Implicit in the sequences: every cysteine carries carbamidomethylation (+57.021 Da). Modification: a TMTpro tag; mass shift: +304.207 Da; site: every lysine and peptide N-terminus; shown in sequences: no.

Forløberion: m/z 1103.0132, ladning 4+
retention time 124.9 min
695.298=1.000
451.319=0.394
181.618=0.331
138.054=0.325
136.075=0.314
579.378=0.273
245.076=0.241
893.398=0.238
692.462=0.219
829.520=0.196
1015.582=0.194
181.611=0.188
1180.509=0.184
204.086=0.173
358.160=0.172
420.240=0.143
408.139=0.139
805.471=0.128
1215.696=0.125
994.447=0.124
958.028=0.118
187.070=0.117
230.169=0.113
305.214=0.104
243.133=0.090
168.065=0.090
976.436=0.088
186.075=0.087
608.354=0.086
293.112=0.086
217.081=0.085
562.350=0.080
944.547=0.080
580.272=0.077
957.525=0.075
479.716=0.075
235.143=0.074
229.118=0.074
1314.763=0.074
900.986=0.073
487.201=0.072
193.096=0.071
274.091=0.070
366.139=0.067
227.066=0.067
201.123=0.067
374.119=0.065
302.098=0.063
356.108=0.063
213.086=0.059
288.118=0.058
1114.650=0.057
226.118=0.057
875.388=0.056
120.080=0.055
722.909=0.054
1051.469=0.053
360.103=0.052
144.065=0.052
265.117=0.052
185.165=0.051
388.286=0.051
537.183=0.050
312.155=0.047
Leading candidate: DCDPTTGETDDEGYEDEYVLEDLEVTVADHIQK (confidence 0.99)
Chemical formula: C175[13C]14H288N40[15N]4O74S
Theoretical neutral mass: 4408.0197 Da
Source protein: Coatomer subunit gamma-1 (COPG1, Q9Y678)
Position in protein: 734-766
Species: Homo sapiens
Measured neutral mass: 4408.024 Da
Order not shown by the fragments: P4-T5, T9-V19, E21-E24
Ions assigned:
695.298=1.000 = b3+
451.319=0.394 = y1+
181.618=0.331 = unassigned
138.054=0.325 = unassigned
136.075=0.314 = Y immonium
579.378=0.273 = y2+
245.076=0.241 = DE internal
893.398=0.238 = b5+
692.462=0.219 = y3+
829.520=0.196 = y4+
1015.582=0.194 = y6+
181.611=0.188 = unassigned
1180.509=0.184 = b8+
204.086=0.173 = unassigned
358.160=0.172 = LED internal
420.240=0.143 = b1+
408.139=0.139 = YED internal
805.471=0.128 = unassigned
1215.696=0.125 = y8+
994.447=0.124 = b6+
958.028=0.118 = y14++ isotope
187.070=0.117 = GE internal
230.169=0.113 = unassigned
305.214=0.104 = tag ion
243.133=0.090 = LE internal
168.065=0.090 = unassigned
976.436=0.088 = b6-H2O+
186.075=0.087 = unassigned
608.354=0.086 = y8++
293.112=0.086 = YE internal
217.081=0.085 = TD internal
562.350=0.080 = y2-NH3+
944.547=0.080 = y5+
580.272=0.077 = b2+
957.525=0.075 = y14++
479.716=0.075 = unassigned
235.143=0.074 = unassigned
229.118=0.074 = DL internal
1314.763=0.074 = y9+
900.986=0.073 = y13++
487.201=0.072 = EDLE internal
193.096=0.071 = unassigned
274.091=0.070 = unassigned
366.139=0.067 = unassigned
227.066=0.067 = DE-H2O internal
201.123=0.067 = VT internal
374.119=0.065 = EDE internal
302.098=0.063 = DEG internal
356.108=0.063 = EDE-H2O internal
213.086=0.059 = DP internal
288.118=0.058 = TGE internal
1114.650=0.057 = y7+
226.118=0.057 = unassigned
875.388=0.056 = b5-H2O+
120.080=0.055 = unassigned
722.909=0.054 = unassigned
1051.469=0.053 = b7+
360.103=0.052 = DDE internal
144.065=0.052 = unassigned
265.117=0.052 = YE-CO internal
185.165=0.051 = unassigned
388.286=0.051 = unassigned
537.183=0.050 = YEDE internal
312.155=0.047 = unassigned

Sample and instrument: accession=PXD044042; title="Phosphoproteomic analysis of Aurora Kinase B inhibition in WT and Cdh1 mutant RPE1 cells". Species: Homo sapiens. Experimental condition: strain: RPE1; material: cells; tmt mix: wild type and Cdh1 mutant, barasertib and untreated. Proteins were cut into peptides with trypsin. Measured on Orbitrap Eclipse (HCD).